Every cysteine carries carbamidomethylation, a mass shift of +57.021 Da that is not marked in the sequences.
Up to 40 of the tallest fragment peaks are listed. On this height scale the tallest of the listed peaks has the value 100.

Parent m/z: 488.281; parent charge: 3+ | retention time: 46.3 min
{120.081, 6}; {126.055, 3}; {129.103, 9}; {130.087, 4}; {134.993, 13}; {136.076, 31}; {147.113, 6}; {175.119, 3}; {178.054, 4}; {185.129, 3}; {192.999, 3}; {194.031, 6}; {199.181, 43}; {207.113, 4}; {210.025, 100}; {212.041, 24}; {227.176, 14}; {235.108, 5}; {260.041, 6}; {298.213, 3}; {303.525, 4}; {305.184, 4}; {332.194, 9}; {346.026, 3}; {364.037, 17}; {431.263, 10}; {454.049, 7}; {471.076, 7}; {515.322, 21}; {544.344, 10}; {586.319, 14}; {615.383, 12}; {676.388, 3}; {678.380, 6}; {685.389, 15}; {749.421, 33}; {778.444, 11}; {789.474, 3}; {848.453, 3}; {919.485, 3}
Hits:
- KEGSLAVYAIVGQK - 0.99
Molecular formula: C66H111N17O20; Theoretical neutral mass: 1461.8191 Da; Explained intensity: 28%; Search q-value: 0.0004; Source protein: Coproheme decarboxylase (chdC, A0ABT6TBU5); Neutral mass: 1461.821 Da
Identified fragments: y1 = 147.113, y3 = 332.194, y4 = 431.263, y5 = 544.344, y6 = 615.383, y7 = 778.444, b6 = 586.319, b7 = 685.389, b8 = 848.453, b9 = 919.485, y1-H2O = 129.103, y1-NH3 = 130.087, Imm-Y = 136.076

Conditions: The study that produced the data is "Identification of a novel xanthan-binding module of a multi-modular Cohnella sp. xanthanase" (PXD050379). The origin of the sample is Cohnella sp. The sample: strain: 56 VKM B-36720; genome: JAZDQE000000000; material: culture supernatant (secretome); extract: in-gel tryptic digest. The proteins were cleaved with trypsin. Run on Q Exactive HF, fragmented with HCD.